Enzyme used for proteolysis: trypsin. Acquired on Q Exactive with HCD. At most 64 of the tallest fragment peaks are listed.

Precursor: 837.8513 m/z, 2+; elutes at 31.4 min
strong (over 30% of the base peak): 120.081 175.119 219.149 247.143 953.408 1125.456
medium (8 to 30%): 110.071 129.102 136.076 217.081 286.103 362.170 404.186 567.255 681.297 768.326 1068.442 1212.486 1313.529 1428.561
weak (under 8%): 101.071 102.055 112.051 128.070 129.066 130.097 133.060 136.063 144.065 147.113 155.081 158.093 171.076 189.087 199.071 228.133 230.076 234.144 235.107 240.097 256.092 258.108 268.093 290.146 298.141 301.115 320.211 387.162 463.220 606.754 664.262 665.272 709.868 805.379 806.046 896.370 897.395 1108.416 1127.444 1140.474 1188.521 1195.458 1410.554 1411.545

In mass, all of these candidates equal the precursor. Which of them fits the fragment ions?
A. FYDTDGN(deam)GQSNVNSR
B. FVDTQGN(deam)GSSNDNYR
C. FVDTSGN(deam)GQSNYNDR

Choice C, FVDTSGN(deam)GQSNYNDR.

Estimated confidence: near certain, 99%
What each peak is: 120.08 = F immonium; 219.15 = a2; 953.41 = y8; 1125.46 = y10; 175.12 = y1; 247.14 = b2; 1212.49 = y11; 1428.56 = y13; 768.33 = y6; 362.17 = b3; 1313.53 = y12; 1068.44 = y9; 567.26 = y4; 681.30 = y5; 404.19 = y3; 217.08 = internal-DT; 136.08 = Y immonium; 1411.55 = y13-NH3; 896.37 = y7; 101.07 = Q immonium; 189.09 = internal-TS; 463.22 = b4; 171.08 = internal-TS-H2O; 1108.42 = y10-NH3; 290.15 = y2; 199.07 = internal-DT-H2O; 387.16 = y3-NH3; 1410.55 = y13-H2O; 158.09 = y1-NH3; 230.08 = internal-ND; 301.12 = internal-N(deam)GQ; 1195.46 = y11-NH3; 606.75 = y11^2+; 664.26 = y5-NH3